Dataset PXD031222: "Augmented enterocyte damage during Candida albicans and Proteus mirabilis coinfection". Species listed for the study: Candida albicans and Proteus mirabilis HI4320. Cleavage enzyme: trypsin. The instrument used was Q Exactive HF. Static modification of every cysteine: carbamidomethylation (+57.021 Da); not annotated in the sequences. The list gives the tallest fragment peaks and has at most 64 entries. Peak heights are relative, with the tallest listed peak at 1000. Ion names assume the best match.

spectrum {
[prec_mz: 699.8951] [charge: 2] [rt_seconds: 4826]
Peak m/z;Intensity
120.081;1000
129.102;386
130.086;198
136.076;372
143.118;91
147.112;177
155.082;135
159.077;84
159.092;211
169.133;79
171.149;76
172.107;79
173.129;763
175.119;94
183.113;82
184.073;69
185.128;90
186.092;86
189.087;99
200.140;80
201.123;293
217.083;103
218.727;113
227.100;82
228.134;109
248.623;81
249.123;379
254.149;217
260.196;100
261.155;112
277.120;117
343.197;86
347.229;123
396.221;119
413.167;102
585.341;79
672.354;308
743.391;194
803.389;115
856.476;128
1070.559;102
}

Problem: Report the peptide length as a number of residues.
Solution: Peptide length = 14 residues.

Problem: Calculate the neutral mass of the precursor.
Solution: Neutral mass: 1397.776 Da; formula: (m/z − 1.00728) × 2.

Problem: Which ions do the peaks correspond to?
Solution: 147.112 y1, 260.196 y2, 672.354 y6, 743.391 y7, 856.476 y8, 159.077 b2, 343.197 b4, 129.102 y1-H2O, 130.086 y1-NH3, 254.149 b3-H2O, 413.167 int. PEGE

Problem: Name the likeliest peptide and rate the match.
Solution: ASIATVIAPEGELK, probability 99%

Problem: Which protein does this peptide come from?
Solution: Aldose 1-epimerase (galM, B4F0A5, Proteus mirabilis), residues 270 to 283.